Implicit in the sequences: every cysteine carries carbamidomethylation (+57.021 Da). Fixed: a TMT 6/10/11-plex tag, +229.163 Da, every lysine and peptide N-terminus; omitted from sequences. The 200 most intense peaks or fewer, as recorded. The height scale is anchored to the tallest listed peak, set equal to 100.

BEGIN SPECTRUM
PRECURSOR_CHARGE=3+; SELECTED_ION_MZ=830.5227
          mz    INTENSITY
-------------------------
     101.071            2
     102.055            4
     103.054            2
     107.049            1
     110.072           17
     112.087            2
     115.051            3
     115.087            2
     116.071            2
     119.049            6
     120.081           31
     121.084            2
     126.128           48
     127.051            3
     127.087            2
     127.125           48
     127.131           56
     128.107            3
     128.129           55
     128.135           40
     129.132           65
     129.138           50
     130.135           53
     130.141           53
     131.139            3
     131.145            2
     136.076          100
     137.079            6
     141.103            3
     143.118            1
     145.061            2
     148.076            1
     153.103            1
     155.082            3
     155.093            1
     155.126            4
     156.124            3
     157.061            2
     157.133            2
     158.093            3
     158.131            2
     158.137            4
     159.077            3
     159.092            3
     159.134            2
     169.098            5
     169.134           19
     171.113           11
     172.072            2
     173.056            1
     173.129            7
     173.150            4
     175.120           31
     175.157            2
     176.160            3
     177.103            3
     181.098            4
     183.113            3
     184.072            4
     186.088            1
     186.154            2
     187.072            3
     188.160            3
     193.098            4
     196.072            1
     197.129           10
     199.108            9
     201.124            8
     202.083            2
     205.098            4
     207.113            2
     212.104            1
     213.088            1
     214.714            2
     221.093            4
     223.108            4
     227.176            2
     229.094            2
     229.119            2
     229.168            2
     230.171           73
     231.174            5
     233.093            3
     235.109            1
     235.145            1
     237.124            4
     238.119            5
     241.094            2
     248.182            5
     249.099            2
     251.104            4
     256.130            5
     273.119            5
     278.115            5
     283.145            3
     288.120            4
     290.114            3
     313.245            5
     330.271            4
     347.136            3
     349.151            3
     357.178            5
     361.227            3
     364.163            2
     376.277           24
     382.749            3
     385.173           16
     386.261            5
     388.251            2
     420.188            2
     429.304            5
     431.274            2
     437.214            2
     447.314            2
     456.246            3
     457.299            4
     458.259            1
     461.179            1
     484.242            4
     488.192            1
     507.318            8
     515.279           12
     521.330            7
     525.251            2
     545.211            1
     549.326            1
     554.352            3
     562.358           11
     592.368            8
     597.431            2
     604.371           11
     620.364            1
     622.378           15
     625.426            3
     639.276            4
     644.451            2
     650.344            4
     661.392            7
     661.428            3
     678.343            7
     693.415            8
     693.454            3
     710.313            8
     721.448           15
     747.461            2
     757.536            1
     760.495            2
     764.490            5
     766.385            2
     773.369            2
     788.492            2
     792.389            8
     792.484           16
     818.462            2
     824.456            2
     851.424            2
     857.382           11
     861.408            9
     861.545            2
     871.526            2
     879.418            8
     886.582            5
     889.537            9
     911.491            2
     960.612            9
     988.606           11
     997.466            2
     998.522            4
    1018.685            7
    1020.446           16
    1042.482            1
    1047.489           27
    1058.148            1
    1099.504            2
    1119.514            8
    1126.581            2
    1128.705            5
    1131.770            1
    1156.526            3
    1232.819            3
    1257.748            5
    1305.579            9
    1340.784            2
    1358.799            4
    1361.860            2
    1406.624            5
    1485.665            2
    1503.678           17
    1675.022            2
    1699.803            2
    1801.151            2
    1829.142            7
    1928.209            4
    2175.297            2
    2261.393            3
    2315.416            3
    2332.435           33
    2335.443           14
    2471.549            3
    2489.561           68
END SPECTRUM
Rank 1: GKIELEETIKVWK, probability 0.90
Modified residues: only the fixed ones | Monoisotopic mass: 2488.5440 Da | Precursor error: +0.9 ppm | Intensity explained: 44% | Cleavages seen: 10 of 12 | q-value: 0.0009 | Source protein: NADH dehydrogenase [ubiquinone] 1 alpha subcomplex subunit 6 (NDUFA6, P56556) | Location: 86-98 | Observed mass: 2488.546 Da | Residues the ladder does not order: G1-K2, L5-E6
What each peak is:
ion	m/z
y1	376.277
y2	562.358
y3	661.428
y4	1018.685
y5	1131.770
y6	1232.819
y7	1361.860
b2	644.451
b3	757.536
b4	886.582
b6	1128.705
b7	1257.748
b8	1358.799
b10	1829.142
b11	1928.209
b8-H2O	1340.784
a10	1801.151
parent	2489.561
Imm-E	102.055
Imm-W	159.092
tag ion	230.171
reporter ion	126.128
reporter ion	127.125
reporter ion	127.131
reporter ion	128.129
reporter ion	128.135
reporter ion	129.132
reporter ion	129.138
reporter ion	130.135
reporter ion	130.141
reporter ion	131.139
reporter ion	131.145
tag ion 13C	231.174

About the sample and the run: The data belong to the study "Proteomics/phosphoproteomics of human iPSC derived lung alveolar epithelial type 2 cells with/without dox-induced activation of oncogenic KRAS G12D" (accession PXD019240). In terms of species, the sample is from Homo sapiens. Experimental condition: strain: iPSC line with NKX2-1 GFP and SFTPC tdTomato reporters; material: iPSC-derived alveolar epithelial type 2 cells; genotype: doxycycline-inducible KRAS G12D in AAVS1; extract: whole proteome; tmt mix: doxycycline vs vehicle. Protease used: trypsin. MS used: Q Exactive HF-X. Fragment peaks have been charge-reduced to 1+ wherever their charge could be determined.